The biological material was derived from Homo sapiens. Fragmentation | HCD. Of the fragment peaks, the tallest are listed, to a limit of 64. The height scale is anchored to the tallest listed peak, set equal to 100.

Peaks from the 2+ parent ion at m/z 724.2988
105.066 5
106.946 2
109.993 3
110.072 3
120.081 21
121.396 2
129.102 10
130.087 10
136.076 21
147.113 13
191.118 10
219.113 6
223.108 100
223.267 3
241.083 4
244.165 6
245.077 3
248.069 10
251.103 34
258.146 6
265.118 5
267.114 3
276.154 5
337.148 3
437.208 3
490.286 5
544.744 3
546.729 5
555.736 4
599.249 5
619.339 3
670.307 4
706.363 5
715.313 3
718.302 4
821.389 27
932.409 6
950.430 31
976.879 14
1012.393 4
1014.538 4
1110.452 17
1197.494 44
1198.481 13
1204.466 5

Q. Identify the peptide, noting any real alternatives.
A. SYSC(cam)EDSETLEK
Reliability: 99%

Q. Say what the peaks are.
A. 223.11 -> a2; 1197.49 -> y10; 251.10 -> b2; 950.43 -> y8; 821.39 -> y7; 136.08 -> imm. Y; 1110.45 -> y9; 147.11 -> y1; 129.10 -> y1-H2O; 248.07 -> internal SC(cam); 130.09 -> y1-NH3; 258.15 -> y2-H2O; 490.29 -> y4; 276.15 -> y2; 546.73 -> y9-H2O^2; 599.25 -> y10^2; 706.36 -> y6; 555.74 -> y9^2; 245.08 -> internal ED

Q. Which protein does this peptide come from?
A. TBC1 domain family member 4 (TBC1D4, O60343), residues 1190 to 1201.

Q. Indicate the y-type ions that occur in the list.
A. y1, y2, y4, y6, y7, y8, y9 and y10.